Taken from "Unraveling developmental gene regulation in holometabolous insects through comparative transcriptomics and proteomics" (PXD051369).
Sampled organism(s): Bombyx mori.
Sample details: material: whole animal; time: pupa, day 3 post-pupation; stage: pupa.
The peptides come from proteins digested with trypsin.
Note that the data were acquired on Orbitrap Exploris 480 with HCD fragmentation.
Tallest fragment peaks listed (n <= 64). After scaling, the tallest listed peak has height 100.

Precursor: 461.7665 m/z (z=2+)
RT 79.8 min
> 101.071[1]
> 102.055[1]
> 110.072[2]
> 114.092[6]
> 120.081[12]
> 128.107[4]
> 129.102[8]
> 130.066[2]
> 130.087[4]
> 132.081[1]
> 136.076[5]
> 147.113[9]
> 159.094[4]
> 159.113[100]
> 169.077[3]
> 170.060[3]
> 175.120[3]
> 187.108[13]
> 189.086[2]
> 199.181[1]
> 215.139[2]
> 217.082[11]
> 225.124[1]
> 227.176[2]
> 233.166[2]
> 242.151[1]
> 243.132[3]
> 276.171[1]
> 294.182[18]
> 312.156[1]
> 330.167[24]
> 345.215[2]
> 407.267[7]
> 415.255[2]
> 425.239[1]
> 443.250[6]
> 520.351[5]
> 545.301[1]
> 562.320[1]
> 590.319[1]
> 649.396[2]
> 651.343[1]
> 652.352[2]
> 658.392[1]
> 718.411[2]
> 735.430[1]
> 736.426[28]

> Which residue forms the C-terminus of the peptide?
Lysine [K].

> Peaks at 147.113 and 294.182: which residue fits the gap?
For a gap of 147.069, the match is phenylalanine (F), with residue mass 147.068.

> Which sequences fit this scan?
SVSELLFK
Reliability: high
Runners-up: -

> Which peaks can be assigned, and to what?
immonium E 102.06; immonium F 120.08; y1-18 129.10; y1-17 130.09; y1 147.11; a2 159.11; b2 187.11; SE-28 internal 189.09; LL-28 internal 199.18; EL-28 internal 215.14; SE internal 217.08; EL-18 internal 225.12; LL internal 227.18; EL internal 243.13; y2-18 276.17; y2 294.18; SEL-18 internal 312.16; SEL internal 330.17; y3 407.27; SELL internal 443.25; y4 520.35; y5 649.40; y6-18 718.41; y6 736.43

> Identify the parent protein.
Protein-serine/threonine kinase (B0LL83), residues 297 to 304.